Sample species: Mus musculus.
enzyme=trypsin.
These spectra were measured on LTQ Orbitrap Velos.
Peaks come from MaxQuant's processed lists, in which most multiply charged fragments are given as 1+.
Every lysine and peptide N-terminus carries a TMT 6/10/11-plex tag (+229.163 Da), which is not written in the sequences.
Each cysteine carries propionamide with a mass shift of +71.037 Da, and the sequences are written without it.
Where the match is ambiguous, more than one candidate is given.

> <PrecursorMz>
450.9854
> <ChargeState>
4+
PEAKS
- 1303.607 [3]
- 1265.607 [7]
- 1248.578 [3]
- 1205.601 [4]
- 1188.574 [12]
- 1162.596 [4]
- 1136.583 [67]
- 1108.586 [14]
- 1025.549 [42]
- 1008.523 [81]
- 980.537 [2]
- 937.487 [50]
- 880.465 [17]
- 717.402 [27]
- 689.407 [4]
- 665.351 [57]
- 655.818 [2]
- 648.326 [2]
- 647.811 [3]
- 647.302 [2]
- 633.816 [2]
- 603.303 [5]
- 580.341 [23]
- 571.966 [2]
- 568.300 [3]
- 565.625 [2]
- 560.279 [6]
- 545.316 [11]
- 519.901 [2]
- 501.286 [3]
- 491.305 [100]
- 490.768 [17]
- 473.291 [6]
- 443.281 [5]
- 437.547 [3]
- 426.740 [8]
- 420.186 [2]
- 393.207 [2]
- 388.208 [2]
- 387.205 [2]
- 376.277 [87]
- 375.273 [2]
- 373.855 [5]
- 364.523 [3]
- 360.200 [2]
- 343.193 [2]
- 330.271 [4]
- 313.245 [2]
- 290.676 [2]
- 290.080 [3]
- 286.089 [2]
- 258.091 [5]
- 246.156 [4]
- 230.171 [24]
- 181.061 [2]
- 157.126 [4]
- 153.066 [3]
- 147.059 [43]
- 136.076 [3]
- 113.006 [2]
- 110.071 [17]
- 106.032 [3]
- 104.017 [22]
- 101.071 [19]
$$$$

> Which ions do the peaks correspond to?
376.277 -> y1 +K, 491.305 -> y2 +D, 246.156 -> y2^2, 665.351 -> y3 +C, 443.281 -> b3 +AAA, 580.341 -> b4 +H, 290.676 -> b4^2, 717.402 -> b5 +H, 880.465 -> b6 +Y, 937.487 -> b7 +G, 1008.523 -> b8 +A, 1136.583 -> b9 +Q, 655.818 -> b10^2 +C, 437.547 -> b10^3, 473.291 -> y2-H2O, 648.326 -> y3-NH3, 560.279 -> b9-NH3^2, 647.302 -> b10-NH3^2, 689.407 -> a5, 1108.586 -> a9, 290.080 -> int(CD), 420.186 -> int(YGAQ), 101.071 -> Q immonium, 110.071 -> H immonium, 136.076 -> Y immonium, 230.171 -> whole tag

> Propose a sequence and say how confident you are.
1. AAAHHYGAQCDK (99%)

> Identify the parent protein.
NADH dehydrogenase [ubiquinone] 1 alpha subcomplex subunit 8 (Ndufa8, Q9DCJ5), residues 27 to 38.